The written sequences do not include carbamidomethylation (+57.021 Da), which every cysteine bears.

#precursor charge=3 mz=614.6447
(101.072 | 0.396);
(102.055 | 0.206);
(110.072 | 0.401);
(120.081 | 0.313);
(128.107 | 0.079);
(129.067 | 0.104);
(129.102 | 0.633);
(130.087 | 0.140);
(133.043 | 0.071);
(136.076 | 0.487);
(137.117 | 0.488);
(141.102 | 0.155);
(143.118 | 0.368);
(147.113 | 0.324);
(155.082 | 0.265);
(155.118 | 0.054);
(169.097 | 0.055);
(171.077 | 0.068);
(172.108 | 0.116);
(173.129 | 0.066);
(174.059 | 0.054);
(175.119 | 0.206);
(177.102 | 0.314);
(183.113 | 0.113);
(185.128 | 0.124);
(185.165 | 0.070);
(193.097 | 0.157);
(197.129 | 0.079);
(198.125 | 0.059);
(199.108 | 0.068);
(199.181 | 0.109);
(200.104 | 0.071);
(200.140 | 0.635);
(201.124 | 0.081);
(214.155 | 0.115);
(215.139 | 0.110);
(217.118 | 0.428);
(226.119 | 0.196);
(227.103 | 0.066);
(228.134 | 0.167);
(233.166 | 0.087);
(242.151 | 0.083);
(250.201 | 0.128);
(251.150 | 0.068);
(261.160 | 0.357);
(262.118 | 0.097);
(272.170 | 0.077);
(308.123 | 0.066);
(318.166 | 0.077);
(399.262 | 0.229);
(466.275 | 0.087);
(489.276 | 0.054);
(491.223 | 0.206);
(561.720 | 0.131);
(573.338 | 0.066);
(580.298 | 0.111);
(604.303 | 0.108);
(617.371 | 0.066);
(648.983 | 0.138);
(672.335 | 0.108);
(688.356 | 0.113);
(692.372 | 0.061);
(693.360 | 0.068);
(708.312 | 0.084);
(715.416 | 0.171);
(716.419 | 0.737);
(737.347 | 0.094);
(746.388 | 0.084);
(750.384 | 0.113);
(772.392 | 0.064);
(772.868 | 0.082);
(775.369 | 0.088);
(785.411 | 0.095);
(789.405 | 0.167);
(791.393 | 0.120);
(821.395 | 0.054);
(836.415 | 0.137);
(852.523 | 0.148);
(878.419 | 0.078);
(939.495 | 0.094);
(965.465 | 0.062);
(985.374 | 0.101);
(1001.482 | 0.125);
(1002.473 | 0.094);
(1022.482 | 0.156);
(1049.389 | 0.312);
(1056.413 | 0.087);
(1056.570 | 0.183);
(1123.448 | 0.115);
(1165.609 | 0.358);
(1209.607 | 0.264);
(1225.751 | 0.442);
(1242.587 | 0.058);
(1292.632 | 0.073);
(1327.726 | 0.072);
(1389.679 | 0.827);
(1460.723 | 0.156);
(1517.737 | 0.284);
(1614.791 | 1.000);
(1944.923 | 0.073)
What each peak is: immonium E 102.055, immonium C(cam) 133.043, y1 175.119, a2 200.140, b2 228.134, y4 489.276, y5 617.371, y11 1292.632, y12 1389.679, y13 1460.723, y14 1517.737, y15 1614.791
Peptide call: NLPGAPECADTVKNTVR - 99%
Explained intensity: 21%
Bonds covered: 8 of 16
From protein: Telomeric repeat-binding factor 2 (TERF2, Q9PU53)
Organism: Gallus gallus
Precursor neutral mass: 1840.912 Da
Residues whose order the peaks leave open: N1-L2, E7-V12, N14-V16

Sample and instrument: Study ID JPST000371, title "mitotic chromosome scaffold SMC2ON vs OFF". The sample is from Gallus gallus. The study compares the protein composition of mitotic chromosome scaffolds from chicken cells with the condensin subunit SMC2 switched on or off. It uses SILAC labelling so that both conditions are mixed and quantified within the same runs. Mitotic chromosome scaffolds isolated from SILAC-labelled cells with SMC2 on or off, mixed, digested and analysed by LC-MS/MS with HCD on an LTQ Orbitrap Velos. Sample details: material: mitotic chromosome scaffold; silac mix: SMC2 on versus SMC2 off. Digestion enzyme: trypsin. The experiment used LTQ Orbitrap Velos as its mass spectrometer.